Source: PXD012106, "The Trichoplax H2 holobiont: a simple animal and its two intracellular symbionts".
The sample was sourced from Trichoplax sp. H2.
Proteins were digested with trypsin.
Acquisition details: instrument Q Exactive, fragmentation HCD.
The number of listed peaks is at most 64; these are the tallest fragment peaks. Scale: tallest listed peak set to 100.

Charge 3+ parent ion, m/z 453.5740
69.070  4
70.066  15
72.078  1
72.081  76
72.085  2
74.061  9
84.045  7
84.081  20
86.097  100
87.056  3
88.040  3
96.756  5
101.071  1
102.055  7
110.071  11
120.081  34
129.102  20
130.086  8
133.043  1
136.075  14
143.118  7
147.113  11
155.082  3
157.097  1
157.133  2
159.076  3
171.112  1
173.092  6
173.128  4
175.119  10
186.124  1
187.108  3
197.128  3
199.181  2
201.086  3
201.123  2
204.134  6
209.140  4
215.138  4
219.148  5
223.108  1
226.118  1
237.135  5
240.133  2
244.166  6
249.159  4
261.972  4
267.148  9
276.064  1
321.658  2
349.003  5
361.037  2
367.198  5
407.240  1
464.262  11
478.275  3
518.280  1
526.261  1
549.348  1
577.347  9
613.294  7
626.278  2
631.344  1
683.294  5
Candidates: {"HVAVGIVGGSDYGK": "99%"}
Mods: none; Calculated monoisotopic mass: 1357.6990 Da; Precursor error: +0.9 ppm; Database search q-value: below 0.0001; Source protein: Phosphomannomutase (TRIADDRAFT_52968, B3RMY2); Residues whose order the peaks leave open: H1-V2, A3-V4, G9-D11
Annotation: y1 147.11 | y1++ 74.06 | y2 204.13 | y3 367.20 | y6 626.28 | y7 683.29 | b2 237.14 | b4 407.24 | b5 464.26 | b6 577.35 | y1-H2O 129.10 | y1-NH3 130.09 | y2-H2O 186.12 | y2-NH3 187.11 | a2 209.14 | a6 549.35 | internal VA-CO 143.12 | internal VG 157.10 | internal VA 171.11 | imm. V 72.08 | imm. K-NH3 84.08 | imm. L/I 86.10 | imm. D 88.04 | imm. H 110.07 | imm. Y 136.08